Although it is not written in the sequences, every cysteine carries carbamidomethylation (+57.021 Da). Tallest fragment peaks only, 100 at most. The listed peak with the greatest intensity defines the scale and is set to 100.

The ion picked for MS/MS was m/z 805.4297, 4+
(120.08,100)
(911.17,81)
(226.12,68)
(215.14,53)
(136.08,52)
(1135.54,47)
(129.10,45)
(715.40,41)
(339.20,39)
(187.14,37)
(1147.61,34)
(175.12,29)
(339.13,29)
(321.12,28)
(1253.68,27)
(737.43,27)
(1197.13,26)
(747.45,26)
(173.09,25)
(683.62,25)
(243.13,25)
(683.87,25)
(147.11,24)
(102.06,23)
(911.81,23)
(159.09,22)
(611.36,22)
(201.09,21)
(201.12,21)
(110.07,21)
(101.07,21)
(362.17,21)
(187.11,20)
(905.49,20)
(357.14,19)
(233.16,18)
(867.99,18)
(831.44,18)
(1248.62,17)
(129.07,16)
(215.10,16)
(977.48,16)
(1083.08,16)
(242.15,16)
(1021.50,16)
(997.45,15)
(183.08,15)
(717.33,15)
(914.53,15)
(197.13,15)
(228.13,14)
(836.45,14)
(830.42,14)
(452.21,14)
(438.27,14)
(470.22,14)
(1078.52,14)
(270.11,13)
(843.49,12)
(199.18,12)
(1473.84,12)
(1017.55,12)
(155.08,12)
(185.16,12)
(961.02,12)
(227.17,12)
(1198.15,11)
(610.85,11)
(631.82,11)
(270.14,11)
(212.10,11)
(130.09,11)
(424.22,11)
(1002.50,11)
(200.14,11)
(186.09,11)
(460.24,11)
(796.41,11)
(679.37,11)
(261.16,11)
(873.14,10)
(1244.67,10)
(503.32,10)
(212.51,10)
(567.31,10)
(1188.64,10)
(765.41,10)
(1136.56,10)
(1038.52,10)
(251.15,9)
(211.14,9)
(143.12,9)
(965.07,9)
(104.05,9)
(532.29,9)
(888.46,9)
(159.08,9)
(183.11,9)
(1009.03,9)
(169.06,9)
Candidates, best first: {"EASSLPQLVEMIADHQIETGLLKPDLKDK": "strong"}
Theoretical neutral mass: 3217.6904 Da
Protein match: Electrogenic sodium bicarbonate cotransporter 1 (Slc4a4, O88343)
Protein's organism: Mus musculus
Stretches of unproven order: E1-A2, S3-L5, P6-Q7, M11-I12, A13-D14, H15-L22, P24-D25, L26-D28
Interpreted peaks:
147.11,y1
503.32,y4
715.40,y6
843.49,y7
867.99,y15^2+
961.02,y17^2+
1083.08,y19^2+
1147.61,y20^2+
765.41,y20^3+
1197.13,y21^2+
1253.68,y22^2+
911.17,y24^3+
201.09,b2
129.10,y1-H2O
130.09,y1-NH3
187.11,y3-NH3^2+
1244.67,y22-H2O^2+
183.08,b2-H2O
270.11,b3-H2O
357.14,b4-H2O
470.22,b5-H2O
102.06,a1
173.09,a2
339.20,internal LPQ
438.27,internal PQLV
101.07,imm(Q)
104.05,imm(M)
110.07,imm(H)

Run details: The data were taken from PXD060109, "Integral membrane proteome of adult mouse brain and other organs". Sampled organism(s): Mus musculus. Experimental condition: genotype: wild type; material: forebrain; extract: integral membrane fraction (carbonate-extracted); time: adult. Proteins were cut into peptides with trypsin.